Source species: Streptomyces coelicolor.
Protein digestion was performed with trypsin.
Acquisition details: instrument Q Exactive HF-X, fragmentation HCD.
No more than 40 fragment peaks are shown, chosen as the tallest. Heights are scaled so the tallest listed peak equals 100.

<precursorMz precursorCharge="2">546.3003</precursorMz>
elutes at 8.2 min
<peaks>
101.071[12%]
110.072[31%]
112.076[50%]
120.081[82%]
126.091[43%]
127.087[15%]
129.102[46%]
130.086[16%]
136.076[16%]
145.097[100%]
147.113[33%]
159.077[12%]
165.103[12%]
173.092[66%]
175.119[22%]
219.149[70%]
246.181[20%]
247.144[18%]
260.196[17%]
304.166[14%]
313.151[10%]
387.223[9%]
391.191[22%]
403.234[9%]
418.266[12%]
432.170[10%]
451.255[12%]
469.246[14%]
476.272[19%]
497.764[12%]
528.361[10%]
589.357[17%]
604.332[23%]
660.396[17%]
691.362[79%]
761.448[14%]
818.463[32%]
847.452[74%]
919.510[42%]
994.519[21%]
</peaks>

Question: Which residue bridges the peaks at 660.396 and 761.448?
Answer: The two peaks differ by 101.052; this matches threonine (T), residue mass 101.048.

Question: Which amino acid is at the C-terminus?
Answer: Lysine (K)

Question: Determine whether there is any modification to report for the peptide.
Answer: No, none to report.

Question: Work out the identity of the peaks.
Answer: 145.097 (a2), 173.092 (b2), 129.102 (y1-H2O), 919.510 (y9), 147.113 (y1), 818.463 (y8), 246.181 (y2), 476.272 (y4), 660.396 (y6), 589.357 (y5), 130.086 (y1-NH3), 761.448 (y7), 451.255 (y9-H2O²⁺), 313.151 (b4-H2O), 387.223 (TALT internal)

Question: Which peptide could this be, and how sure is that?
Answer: TATGTALTEVK (99%)

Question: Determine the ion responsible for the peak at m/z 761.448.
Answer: Ion y7 is the peak at m/z 761.448: the last 7 residues (TALTEVK), charge 1+.

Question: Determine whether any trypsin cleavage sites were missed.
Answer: Zero missed sites.

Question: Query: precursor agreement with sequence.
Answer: Theory gives m/z 546.3008; the error is then -0.9 ppm.

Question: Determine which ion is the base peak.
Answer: m/z: 145.097 | Ion: a2 | Description: the first 2 residues (TA), charge 1+, minus CO